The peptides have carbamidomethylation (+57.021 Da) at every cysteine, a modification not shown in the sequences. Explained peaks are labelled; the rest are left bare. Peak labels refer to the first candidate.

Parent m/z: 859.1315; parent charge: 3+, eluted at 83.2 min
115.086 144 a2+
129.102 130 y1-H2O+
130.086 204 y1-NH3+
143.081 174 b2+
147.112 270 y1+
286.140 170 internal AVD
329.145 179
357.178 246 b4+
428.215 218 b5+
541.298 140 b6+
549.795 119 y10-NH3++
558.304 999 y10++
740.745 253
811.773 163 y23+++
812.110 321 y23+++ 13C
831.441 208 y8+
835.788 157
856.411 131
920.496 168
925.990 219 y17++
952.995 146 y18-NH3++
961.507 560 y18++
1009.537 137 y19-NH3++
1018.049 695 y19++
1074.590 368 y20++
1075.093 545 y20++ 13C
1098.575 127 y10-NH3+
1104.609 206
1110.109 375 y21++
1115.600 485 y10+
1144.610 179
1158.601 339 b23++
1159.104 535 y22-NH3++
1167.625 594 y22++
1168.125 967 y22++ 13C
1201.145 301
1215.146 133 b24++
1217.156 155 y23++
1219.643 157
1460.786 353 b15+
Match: AAVDALLAGRPVNPDQRPSIGCGIK
Match probability: 0.90
PTMs: only the fixed ones
Calculated mass: 2574.3700 Da
Mass error: +1.0 ppm
Matched intensity: 86%
Species: Mycobacterium tuberculosis
Observed mass: 2574.373 Da
Order not fixed by the main ion series: G9-D15, Q16-R17, P18-G23

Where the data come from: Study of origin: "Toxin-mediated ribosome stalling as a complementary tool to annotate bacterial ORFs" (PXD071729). The sample is from Mycobacterium tuberculosis H37Rv. Cultures induced with anhydrotetracycline 36 h, labelled with azidohomoalanine 12 h; newly synthesized proteins captured on alkyne click-chemistry resin, on-column trypsin digestion; label-free LC-MS/MS on Orbitrap Eclipse. For digestion, trypsin was used. Instrument for these spectra: Orbitrap Eclipse.